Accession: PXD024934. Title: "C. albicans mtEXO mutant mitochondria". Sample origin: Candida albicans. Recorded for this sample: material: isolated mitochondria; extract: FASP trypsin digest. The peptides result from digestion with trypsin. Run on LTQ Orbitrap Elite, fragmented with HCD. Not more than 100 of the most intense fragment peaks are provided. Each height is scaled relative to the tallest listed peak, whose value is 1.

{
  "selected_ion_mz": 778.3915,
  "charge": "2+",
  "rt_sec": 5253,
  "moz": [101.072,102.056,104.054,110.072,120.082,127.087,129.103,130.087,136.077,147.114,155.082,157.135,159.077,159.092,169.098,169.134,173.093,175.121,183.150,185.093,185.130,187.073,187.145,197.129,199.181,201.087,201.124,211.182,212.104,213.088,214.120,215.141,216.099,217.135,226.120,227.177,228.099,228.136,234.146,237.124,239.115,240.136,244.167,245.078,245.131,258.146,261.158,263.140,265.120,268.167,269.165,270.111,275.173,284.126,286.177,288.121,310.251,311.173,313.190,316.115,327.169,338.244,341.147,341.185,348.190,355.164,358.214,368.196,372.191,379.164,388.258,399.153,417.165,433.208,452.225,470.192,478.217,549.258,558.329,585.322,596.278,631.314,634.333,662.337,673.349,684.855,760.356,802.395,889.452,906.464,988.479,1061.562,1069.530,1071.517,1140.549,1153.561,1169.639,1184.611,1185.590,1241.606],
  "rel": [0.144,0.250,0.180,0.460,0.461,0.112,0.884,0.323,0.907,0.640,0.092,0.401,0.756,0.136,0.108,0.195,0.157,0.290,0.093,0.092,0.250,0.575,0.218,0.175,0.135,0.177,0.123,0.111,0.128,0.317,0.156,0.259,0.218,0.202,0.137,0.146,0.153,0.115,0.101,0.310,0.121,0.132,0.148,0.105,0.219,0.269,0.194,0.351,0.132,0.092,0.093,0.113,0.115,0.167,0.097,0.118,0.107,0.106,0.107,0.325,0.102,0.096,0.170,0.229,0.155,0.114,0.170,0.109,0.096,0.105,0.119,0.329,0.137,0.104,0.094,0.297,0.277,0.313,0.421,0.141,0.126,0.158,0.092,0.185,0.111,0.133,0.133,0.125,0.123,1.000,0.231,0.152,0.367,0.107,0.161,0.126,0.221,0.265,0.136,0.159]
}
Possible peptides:
1. TGVNPVWEDPINSK	very strong, 99%
Chemical formula: C69H106N18O23 | Theoretical neutral mass: 1554.7678 Da | Matched intensity: 25% | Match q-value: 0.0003 | Protein's organism: Candida albicans | Precursor neutral mass: 1554.768 Da
Fragment ions: 147.114 y(1), 234.146 y(2), 348.190 y(3), 558.329 y(5), 673.349 y(6), 802.395 y(7), 988.479 y(8), 1184.611 y(10), 159.077 b(2), 258.146 b(3), 372.191 b(4), 129.103 y(1)-18, 130.087 y(1)-17, 1069.530 y(9)-18, 240.136 b(3)-18, 355.164 b(4)-17, 102.056 imm E, 159.092 imm W
Looks chimeric with: DAETAYPFLASDEK (2+), giving 187.073 b(2), 316.115 b(3), 417.165 b(4), 478.217 y(4), 549.258 y(5), 662.337 y(6), 906.464 y(8), 1241.606 y(11)